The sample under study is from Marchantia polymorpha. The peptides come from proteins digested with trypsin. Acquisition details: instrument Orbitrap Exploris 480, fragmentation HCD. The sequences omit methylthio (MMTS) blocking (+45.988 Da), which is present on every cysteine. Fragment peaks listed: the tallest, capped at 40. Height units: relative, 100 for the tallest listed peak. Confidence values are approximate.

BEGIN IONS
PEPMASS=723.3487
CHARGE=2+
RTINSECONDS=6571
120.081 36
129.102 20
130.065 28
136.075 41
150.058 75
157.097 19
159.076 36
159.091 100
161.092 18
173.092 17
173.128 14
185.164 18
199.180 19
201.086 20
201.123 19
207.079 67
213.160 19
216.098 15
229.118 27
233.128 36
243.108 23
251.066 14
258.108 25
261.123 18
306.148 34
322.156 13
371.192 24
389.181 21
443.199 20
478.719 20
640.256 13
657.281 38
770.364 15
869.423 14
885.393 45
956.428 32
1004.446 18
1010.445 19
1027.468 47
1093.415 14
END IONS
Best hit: VENQDAIDAAIVGM
P(correct): 0.99
Modified residues: none | Chemical formula: C60H100N16O23S | Mass error: -2.7 ppm | Share of listed intensity explained: 43% | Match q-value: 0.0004 | Precursor neutral mass: 1444.683 Da
Interpreted peaks:
- 150.06: y1
- 201.12: a2
- 207.08: y2
- 229.12: b2
- 258.11: DAA internal
- 306.15: y3
- 371.19: AIDA internal
- 640.26: b6-NH3
- 657.28: b6
- 770.36: b7
- 885.39: b8
- 956.43: b9
- 1010.45: b10-NH3
- 1027.47: b10